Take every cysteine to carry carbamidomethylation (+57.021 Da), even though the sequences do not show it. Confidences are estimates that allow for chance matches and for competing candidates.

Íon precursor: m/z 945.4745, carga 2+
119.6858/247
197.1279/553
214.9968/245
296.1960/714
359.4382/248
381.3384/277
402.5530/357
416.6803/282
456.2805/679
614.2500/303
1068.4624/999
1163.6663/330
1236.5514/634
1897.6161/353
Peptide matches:
* NSSHSTPQSAAPAPTPVVAA (tentative, 60%)
Fragment matches: 456.2805 -> y5, 614.2500 -> b6, 1068.4624 -> b11, 1236.5514 -> b13, 197.1279 -> int. PV, 296.1960 -> int. PVV

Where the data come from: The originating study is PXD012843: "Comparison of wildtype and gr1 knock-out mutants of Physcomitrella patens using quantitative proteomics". This sample is of Physcomitrium patens origin. Protease used: trypsin. Setup: Q Exactive, HCD.